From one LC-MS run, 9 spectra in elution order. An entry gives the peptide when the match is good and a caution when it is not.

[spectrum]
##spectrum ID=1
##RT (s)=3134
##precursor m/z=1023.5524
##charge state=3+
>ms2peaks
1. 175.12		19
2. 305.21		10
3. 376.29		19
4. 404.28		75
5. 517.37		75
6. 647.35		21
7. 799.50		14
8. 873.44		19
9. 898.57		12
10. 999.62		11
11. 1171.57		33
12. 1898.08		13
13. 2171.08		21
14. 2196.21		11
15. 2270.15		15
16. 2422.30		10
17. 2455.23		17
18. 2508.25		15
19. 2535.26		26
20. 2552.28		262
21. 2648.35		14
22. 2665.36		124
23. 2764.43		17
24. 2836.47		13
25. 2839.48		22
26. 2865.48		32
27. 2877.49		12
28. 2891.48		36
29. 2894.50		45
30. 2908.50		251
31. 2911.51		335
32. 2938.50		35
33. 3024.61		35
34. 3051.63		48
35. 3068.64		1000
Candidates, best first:
* [+304.2071]-VLPGQVTLQSQASQRPSNPEAATTQR: fairly high
Labelled peaks:
175.12 → y1
647.35 → y6
873.44 → y8
1171.57 → y11
2171.08 → y20
2270.15 → y21
2455.23 → y23
2552.28 → y24
2665.36 → y25
404.28 → b1
517.37 → b2
799.50 → b5
898.57 → b6
999.62 → b7
1898.08 → b15
2196.21 → b18
2422.30 → b20
2535.26 → y24-17
2877.49 → b25-17
376.29 → a1
3068.64 → precursor
305.21 → tag ion

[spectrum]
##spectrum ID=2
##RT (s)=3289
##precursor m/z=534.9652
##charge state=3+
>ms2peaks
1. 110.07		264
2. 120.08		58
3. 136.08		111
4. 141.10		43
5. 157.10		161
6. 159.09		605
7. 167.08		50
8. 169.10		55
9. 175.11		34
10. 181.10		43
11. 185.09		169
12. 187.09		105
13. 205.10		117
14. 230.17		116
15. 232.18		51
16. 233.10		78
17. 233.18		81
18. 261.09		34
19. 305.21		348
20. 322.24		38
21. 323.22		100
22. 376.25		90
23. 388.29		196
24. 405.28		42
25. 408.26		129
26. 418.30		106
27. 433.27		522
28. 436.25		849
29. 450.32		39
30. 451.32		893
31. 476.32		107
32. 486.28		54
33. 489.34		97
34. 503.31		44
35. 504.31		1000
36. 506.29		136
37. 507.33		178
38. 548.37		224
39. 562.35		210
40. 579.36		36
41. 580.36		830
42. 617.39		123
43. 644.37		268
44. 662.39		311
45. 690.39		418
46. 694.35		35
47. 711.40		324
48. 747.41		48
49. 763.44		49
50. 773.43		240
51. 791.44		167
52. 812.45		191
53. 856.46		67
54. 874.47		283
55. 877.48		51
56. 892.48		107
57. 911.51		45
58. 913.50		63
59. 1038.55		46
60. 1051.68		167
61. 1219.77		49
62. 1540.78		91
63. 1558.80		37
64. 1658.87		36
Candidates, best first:
* [+304.2071]-QAWTTMEK[+304.2071]: high
Labelled peaks:
451.32 → y1
580.36 → y2
711.40 → y3
812.45 → y4
913.50 → y5
433.27 → b1
504.31 → b2
690.39 → b3
791.44 → b4
892.48 → b5
562.35 → y2-18
773.43 → b4-18
874.47 → b5-18
405.28 → a1
476.32 → a2
662.39 → a3
763.44 → a4
205.10 → internal TM-28
233.10 → internal TM
261.09 → internal ME
159.09 → imm(W)
305.21 → tag ion

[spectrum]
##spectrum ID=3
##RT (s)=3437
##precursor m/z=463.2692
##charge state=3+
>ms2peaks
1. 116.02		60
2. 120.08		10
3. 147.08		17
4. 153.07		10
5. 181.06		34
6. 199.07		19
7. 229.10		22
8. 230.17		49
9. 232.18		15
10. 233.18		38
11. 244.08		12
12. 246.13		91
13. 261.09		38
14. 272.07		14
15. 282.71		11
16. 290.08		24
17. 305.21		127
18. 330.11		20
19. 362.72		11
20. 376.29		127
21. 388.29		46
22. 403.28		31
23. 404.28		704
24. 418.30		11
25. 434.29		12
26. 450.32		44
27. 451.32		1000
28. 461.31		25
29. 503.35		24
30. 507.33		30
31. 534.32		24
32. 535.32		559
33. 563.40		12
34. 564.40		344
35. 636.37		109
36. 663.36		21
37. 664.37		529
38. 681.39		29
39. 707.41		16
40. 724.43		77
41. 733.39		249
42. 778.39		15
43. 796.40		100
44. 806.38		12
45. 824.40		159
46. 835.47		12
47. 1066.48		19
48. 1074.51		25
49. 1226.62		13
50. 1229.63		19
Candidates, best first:
* [+304.2071]-EVMMAAK[+304.2071]: very low
Labelled peaks:
451.32 → y1
724.43 → y4
362.72 → y4^2
664.37 → b3
434.29 → y1-17
707.41 → y4-17
636.37 → a3
305.21 → tag ion

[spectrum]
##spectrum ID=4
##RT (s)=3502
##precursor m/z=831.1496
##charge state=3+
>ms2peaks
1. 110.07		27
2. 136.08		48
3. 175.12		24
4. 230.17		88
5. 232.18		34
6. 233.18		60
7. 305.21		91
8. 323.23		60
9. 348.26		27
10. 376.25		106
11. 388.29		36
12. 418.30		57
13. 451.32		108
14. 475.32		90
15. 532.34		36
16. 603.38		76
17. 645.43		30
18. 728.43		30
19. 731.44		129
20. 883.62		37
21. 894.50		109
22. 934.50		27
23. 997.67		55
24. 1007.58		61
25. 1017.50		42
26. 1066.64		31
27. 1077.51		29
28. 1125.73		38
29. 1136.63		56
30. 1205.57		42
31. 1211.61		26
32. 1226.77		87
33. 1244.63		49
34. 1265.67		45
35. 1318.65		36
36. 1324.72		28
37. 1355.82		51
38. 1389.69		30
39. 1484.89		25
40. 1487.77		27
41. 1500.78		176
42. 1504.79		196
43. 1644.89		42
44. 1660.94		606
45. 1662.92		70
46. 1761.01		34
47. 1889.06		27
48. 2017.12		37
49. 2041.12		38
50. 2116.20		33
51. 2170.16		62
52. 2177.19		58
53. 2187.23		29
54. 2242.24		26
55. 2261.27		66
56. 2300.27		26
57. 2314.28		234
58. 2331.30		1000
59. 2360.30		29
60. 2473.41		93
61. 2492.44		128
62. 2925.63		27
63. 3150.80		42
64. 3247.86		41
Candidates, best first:
* [+304.2071]-AVQQYLEETQNK[+304.2071]K[+304.2071]: high
Labelled peaks:
451.32 → y1
883.62 → y2
997.67 → y3
1125.73 → y4
1226.77 → y5
1355.82 → y6
1761.01 → y9
1889.06 → y10
2017.12 → y11
2116.20 → y12
376.25 → b1
475.32 → b2
603.38 → b3
731.44 → b4
894.50 → b5
1007.58 → b6
1136.63 → b7
1265.67 → b8
2041.12 → b12
348.26 → a1
136.08 → imm(Y)
305.21 → tag ion

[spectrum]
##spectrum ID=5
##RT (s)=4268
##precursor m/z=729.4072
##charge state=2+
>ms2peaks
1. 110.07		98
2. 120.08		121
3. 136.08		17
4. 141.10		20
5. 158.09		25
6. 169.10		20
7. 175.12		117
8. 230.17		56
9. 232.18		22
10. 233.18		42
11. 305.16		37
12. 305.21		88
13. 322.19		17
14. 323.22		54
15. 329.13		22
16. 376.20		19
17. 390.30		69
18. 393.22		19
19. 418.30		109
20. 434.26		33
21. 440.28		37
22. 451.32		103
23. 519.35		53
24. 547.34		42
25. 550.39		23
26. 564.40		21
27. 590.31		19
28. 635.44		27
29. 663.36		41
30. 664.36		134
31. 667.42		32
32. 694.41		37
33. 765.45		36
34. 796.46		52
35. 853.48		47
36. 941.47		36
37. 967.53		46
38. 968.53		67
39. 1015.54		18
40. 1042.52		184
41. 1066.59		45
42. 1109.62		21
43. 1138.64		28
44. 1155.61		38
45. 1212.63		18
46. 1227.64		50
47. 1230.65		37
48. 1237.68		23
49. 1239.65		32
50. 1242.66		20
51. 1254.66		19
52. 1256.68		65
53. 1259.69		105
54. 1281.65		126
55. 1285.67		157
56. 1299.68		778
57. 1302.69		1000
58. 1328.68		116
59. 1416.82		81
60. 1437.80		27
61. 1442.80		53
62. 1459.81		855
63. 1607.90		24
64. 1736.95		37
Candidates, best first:
* [+304.2071]-ITFEGNVAFR: fairly high
Labelled peaks:
175.12 → y1
322.19 → y2
393.22 → y3
663.36 → y6
418.30 → b1
519.35 → b2
158.09 → y1-17
305.16 → y2-17
376.20 → y3-17
390.30 → a1
120.08 → imm(F)
305.21 → tag ion

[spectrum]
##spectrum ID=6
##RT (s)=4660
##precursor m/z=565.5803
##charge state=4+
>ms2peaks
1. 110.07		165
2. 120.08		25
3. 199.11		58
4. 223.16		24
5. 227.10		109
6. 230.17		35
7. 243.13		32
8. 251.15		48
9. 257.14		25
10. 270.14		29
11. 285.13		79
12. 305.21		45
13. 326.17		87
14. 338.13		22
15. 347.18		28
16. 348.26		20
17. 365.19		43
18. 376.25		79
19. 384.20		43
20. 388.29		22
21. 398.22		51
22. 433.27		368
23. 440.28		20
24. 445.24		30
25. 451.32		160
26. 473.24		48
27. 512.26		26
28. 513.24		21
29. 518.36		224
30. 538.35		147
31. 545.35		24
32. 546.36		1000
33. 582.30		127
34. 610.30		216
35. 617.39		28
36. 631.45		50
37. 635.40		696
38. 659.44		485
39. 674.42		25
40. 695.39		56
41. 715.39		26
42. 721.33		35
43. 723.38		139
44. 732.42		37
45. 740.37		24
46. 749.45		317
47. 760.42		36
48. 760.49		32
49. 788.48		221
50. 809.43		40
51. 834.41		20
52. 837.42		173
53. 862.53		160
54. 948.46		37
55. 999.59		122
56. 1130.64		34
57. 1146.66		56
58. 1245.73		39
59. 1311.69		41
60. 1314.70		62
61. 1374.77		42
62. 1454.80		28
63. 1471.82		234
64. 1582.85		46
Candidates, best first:
* [+304.2071]-AGLLEPEVFHLNPSK[+304.2071]: high
Labelled peaks:
451.32 → y1
538.35 → y2
635.40 → y3
749.45 → y4
862.53 → y5
999.59 → y6
1146.66 → y7
1245.73 → y8
1374.77 → y9
1471.82 → y10
376.25 → b1
433.27 → b2
546.36 → b3
659.44 → b4
788.48 → b5
617.39 → y3-18
732.42 → y4-17
1454.80 → y10-17
1582.85 → y11-18
348.26 → a1
518.36 → a3
631.45 → a4
760.49 → a5
199.11 → internal EP-28
223.16 → internal HL-28
227.10 → internal EP
243.13 → internal LE
251.15 → internal HL
257.14 → internal FH-28
285.13 → internal FH
326.17 → internal PEV
365.19 → internal HLN
384.20 → internal VFH
398.22 → internal FHL
473.24 → internal PEVF
512.26 → internal FHLN
513.24 → internal EVFH
610.30 → internal PEVFH
723.38 → internal PEVFHL
110.07 → imm(H)
120.08 → imm(F)
305.21 → tag ion

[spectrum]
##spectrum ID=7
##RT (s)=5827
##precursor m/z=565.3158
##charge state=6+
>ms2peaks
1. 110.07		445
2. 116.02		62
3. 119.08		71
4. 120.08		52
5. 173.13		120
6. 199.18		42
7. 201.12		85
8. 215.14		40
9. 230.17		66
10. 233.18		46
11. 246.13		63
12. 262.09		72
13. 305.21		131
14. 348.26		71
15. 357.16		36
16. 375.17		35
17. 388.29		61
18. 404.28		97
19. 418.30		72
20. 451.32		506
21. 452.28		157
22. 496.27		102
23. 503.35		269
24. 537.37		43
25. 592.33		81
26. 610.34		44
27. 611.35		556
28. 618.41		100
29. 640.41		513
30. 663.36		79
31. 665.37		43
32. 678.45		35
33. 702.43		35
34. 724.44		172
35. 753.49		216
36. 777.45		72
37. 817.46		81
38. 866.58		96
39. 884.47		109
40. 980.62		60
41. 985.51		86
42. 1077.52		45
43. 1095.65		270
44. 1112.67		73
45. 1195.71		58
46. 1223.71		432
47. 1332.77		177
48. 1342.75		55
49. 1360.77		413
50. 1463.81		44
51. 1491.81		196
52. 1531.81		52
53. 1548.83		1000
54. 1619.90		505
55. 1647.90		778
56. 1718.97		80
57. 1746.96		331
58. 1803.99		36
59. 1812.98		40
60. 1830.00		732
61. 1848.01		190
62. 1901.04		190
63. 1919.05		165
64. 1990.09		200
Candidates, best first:
* [+304.2071]-VVHLLNDQHMGVVTAAVSLITC[+57.0215]LC[+57.0215]K[+304.2071]: high
Labelled peaks:
451.32 → y1
611.35 → y2
724.44 → y3
884.47 → y4
985.51 → y5
404.28 → b1
503.35 → b2
640.41 → b3
753.49 → b4
866.58 → b5
980.62 → b6
1095.65 → b7
1223.71 → b8
1360.77 → b9
1491.81 → b10
1548.83 → b11
1647.90 → b12
1746.96 → b13
1848.01 → b14
1919.05 → b15
1990.09 → b16
1342.75 → b9-18
1531.81 → b11-17
1830.00 → b14-18
1901.04 → b15-18
1195.71 → a8
1332.77 → a9
1463.81 → a10
1619.90 → a12
1718.97 → a13
173.13 → internal VT-28
201.12 → internal VT
215.14 → internal IT
262.09 → internal TC[+57.0215]
357.16 → internal ITC[+57.0215]-18
375.17 → internal ITC[+57.0215]
110.07 → imm(H)
305.21 → tag ion

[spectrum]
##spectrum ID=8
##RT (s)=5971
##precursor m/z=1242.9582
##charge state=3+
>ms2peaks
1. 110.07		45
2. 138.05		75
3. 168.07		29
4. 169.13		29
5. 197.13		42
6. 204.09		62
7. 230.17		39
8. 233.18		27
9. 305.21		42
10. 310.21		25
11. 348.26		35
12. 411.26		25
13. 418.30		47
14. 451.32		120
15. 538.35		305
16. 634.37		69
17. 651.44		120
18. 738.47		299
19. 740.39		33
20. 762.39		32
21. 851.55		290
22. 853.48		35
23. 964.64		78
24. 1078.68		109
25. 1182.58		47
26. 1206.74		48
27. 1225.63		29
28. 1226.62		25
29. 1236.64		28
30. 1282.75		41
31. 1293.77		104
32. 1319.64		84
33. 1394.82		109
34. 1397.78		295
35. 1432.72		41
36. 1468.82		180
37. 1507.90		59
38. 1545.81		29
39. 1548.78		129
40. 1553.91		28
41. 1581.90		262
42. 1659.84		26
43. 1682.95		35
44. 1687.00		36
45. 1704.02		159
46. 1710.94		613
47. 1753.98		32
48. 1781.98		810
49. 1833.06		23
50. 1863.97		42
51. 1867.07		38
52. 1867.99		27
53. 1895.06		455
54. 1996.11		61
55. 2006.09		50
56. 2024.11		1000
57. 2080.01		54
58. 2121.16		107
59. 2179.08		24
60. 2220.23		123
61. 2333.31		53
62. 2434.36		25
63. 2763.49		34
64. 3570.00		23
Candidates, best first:
* [+304.2071]-VFGC[+57.0215]DLGEHLLNSGFEVPQVLQSC[+57.0215]TAFIER: low
Labelled peaks:
1548.78 → y13
1182.58 → b8
1319.64 → b9
1432.72 → b10
1545.81 → b11
1659.84 → b12
2080.01 → b16
2179.08 → b17
110.07 → imm(H)
305.21 → tag ion

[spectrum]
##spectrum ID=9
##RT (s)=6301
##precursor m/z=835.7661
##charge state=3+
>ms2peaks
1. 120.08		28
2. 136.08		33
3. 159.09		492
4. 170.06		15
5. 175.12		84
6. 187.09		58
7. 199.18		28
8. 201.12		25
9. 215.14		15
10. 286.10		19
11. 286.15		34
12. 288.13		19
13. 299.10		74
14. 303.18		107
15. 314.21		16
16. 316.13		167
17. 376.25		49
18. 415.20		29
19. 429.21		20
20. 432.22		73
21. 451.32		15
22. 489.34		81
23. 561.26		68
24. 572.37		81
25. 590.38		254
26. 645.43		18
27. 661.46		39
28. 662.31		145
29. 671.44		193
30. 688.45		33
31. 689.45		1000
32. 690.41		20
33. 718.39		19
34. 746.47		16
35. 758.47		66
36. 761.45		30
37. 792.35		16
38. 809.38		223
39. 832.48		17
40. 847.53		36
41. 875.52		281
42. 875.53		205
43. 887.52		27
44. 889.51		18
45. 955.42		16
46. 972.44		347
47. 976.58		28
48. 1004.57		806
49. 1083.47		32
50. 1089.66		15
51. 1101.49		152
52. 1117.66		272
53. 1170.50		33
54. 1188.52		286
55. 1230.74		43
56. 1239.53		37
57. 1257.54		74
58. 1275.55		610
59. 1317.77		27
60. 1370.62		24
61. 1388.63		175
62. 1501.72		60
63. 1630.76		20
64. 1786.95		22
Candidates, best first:
* [+304.2071]-ALTVWELISSEYFTEEQR: high
Labelled peaks:
175.12 → y1
303.18 → y2
432.22 → y3
561.26 → y4
662.31 → y5
809.38 → y6
972.44 → y7
1101.49 → y8
1188.52 → y9
1275.55 → y10
1388.63 → y11
1501.72 → y12
1630.76 → y13
376.25 → b1
489.34 → b2
590.38 → b3
689.45 → b4
875.53 → b5
1004.57 → b6
1117.66 → b7
1230.74 → b8
1317.77 → b9
286.15 → y2-17
415.20 → y3-17
792.35 → y6-17
955.42 → y7-17
1083.47 → y8-18
1170.50 → y9-18
1257.54 → y10-18
1370.62 → y11-18
572.37 → b3-18
671.44 → b4-18
661.46 → a4
847.53 → a5
976.58 → a6
1089.66 → a7
201.12 → internal TV
215.14 → internal LT
288.13 → internal WE-28
314.21 → internal LTV
316.13 → internal WE
429.21 → internal WEL
120.08 → imm(F)
136.08 → imm(Y)
159.09 → imm(W)

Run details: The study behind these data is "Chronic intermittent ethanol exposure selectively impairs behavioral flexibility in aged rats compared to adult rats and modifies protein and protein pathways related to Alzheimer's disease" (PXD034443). Material from Rattus norvegicus was analysed. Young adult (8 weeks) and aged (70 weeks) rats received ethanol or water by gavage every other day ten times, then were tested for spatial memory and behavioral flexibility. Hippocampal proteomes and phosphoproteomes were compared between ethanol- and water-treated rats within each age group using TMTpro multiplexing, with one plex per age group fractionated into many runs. Conditions of this sample: material: hippocampus; time: aged (70 weeks old at start); tmt mix: ethanol gavage and water gavage rats; fraction: 8. Cleaved with trypsin. The mass spectrometer was Q Exactive HF.